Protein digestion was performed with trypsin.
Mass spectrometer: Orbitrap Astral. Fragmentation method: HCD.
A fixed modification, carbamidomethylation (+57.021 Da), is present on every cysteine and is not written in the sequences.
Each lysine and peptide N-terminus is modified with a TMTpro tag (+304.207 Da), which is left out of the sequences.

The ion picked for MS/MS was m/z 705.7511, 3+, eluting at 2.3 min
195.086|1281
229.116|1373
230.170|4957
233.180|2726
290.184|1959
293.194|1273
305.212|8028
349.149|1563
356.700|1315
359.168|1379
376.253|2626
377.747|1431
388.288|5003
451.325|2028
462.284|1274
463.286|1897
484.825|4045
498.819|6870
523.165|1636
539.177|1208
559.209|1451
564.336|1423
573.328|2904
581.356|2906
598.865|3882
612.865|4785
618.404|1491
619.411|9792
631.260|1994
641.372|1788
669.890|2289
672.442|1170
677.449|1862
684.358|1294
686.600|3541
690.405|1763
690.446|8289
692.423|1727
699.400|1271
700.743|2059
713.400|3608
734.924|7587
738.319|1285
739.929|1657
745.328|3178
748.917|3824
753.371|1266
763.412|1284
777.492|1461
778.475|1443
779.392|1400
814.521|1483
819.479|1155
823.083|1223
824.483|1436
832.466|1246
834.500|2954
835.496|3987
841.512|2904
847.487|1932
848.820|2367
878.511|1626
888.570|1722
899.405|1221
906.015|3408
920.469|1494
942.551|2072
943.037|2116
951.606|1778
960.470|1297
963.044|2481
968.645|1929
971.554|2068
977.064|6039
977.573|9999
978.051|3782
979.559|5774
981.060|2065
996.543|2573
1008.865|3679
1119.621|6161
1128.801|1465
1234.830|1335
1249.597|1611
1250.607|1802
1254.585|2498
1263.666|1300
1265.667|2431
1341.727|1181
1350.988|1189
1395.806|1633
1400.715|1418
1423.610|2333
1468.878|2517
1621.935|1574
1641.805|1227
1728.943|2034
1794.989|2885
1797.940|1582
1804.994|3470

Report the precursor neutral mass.
It comes to 2114.231 Da, via (m/z − 1.00728) × 3.

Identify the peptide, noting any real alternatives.
ATSKPMGGSAPAK (0.99)

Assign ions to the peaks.
y1 at 451.325, y3 at 619.411, y4 at 690.446, y5 at 777.492, y6 at 834.500, y9 at 1119.621, b1 at 376.253, b3 at 564.336, b4^2 at 498.819, b6^2 at 612.865, b7^2 at 641.372, b8^2 at 669.890, b9^2 at 713.400, b10^2 at 748.917, y11-17 at 1621.935, b10-18^2 at 739.929, whole tag at 305.212

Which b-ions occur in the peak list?
b1, b3, b4, b6, b7, b8, b9 and b10.

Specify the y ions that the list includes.
y1, y3, y4, y5, y6 and y9.